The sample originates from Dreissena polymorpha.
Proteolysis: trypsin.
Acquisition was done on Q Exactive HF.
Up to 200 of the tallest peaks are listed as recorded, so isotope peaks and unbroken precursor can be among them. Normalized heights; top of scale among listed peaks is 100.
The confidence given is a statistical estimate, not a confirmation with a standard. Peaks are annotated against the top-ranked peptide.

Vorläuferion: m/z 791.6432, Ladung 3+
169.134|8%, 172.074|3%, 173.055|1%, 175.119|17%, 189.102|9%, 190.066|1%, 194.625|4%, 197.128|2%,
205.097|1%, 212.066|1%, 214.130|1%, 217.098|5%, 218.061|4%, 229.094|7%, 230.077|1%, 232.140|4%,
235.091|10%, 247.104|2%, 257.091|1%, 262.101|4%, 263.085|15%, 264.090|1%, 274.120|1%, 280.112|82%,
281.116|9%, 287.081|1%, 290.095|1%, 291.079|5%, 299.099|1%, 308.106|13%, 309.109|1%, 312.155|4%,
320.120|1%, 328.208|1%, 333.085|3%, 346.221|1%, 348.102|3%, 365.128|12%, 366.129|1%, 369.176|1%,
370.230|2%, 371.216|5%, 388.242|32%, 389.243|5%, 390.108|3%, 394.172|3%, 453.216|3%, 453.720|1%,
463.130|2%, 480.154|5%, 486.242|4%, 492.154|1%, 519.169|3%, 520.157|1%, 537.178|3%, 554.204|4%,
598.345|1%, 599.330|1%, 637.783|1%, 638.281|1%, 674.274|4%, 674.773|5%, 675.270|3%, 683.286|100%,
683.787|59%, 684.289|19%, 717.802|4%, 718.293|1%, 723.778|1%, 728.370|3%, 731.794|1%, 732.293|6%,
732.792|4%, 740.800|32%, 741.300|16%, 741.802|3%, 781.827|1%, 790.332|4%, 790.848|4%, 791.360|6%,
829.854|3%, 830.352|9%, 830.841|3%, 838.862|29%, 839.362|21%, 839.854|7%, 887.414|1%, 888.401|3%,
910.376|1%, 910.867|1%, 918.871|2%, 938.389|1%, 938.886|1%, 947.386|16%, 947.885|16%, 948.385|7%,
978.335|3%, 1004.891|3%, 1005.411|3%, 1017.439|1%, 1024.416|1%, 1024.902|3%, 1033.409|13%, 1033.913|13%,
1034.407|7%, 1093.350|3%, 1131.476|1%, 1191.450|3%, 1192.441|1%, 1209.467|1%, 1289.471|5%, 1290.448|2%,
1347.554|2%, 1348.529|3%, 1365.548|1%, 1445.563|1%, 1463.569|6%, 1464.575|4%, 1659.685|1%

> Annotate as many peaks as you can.
- 169.134: internal PV-CO
- 173.055: internal GD
- 175.119: y1
- 190.066: internal GC(cam)-CO
- 194.625: y3++
- 197.128: internal PV
- 205.097: internal FG
- 214.130: internal GR
- 218.061: internal GC(cam)
- 230.077: internal GDG
- 280.112: a2
- 281.116: a2 M+1
- 290.095: b2-H2O
- 308.106: b2
- 309.109: b2 M+1
- 312.155: internal PVN(deam)
- 333.085: internal DGC(cam)
- 365.128: b3
- 366.129: b3 M+1
- 369.176: internal PVN(deam)G
- 370.230: y3-H2O
- 371.216: y3-NH3
- 388.242: y3
- 389.243: y3 M+1
- 390.108: internal GDGC(cam)
- 453.216: y7++
- 453.720: y7++ M+1
- 480.154: b4
- 486.242: y4-NH3
- 519.169: b5-H2O
- 537.178: b5
- 598.345: y5-H2O
- 599.330: y5-NH3
- 674.274: y11-H2O++
- 674.773: y11-NH3++
- 675.270: y11-NH3++ M+1
- 683.286: y11++
- 683.787: y11++ M+1
- 684.289: y11++ M+2
- 728.370: y6-NH3
- 731.794: y12-H2O++
- 732.293: y12-NH3++
- 732.792: y12-NH3++ M+1
- 740.800: y12++
- 741.300: y12++ M+1
- 741.802: y12++ M+2
- 781.827: y13-NH3++
- 829.854: y14-H2O++
- 830.352: y14-NH3++
- 838.862: y14++
- 839.362: y14++ M+1
- 887.414: y7-H2O
- 888.401: y7-NH3
- 918.871: y15++
- 938.389: y16-H2O++
- 938.886: y16-H2O++ M+1
- 947.386: y16++
- 947.885: y16++ M+1
- 948.385: y16++ M+2
- 1004.891: y17++
- 1017.439: y8-NH3
- 1024.902: y18-NH3++
- 1033.409: y18++
- 1033.913: y18++ M+1
- 1034.407: y18++ M+2
- 1131.476: y9-NH3
- 1347.554: y11-H2O
- 1348.529: y11-NH3
- 1463.569: y12-NH3
- 1464.575: y12-NH3 M+1
- 1659.685: y14-NH3

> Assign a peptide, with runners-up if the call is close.
C(cam)FGDGC(cam)PVN(deam)GC(cam)NEC(cam)EIDGRR
Chance of being right: 99%

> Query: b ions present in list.
b2, b3, b4 and b5.

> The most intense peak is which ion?
The ion y11++ gives the peak at m/z 683.286; it corresponds to the last 11 residues (GCNECEIDGRR), charge 2+.

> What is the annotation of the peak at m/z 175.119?
Identity of m/z 175.119: y1 - the last residue (R), charge 1+.

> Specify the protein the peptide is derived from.
Uncharacterized protein (DPMN_031324, A0A9D4RH80), residues 2003 to 2022.